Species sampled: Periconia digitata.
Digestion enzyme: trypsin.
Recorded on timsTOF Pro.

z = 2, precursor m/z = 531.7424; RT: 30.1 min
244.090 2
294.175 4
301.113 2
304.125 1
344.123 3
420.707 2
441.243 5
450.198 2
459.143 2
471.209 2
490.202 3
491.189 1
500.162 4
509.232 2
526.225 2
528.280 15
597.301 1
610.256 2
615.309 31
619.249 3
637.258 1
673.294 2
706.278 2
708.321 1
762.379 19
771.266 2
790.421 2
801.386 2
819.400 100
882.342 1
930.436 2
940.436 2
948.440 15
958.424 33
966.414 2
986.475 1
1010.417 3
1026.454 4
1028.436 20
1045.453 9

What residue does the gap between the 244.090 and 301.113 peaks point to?
Gap of 57.023 observed, consistent with residue mass 57.021 for glycine (G).

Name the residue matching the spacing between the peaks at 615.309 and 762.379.
For a gap of 147.070, the match is phenylalanine (F), with residue mass 147.068.

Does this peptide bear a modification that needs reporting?
No.

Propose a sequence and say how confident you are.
{"NEGFSSFFK": "almost certain"}

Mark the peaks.
244.090 is b2, 301.113 is b3, 441.243 is y3, 528.280 is y4, 597.301 is y5-H2O, 615.309 is y5, 762.379 is y6, 801.386 is y7-H2O, 819.400 is y7, 930.436 is y8-H2O, 948.440 is y8

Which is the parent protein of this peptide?
Mitochondrial carrier protein (PDIGIT_LOCUS6697, A0A9W4XIX9), residues 278 to 286.

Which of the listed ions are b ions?
b2 and b3.

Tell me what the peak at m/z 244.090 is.
m/z 244.090 is b2: the first 2 residues (NE), charge 1+.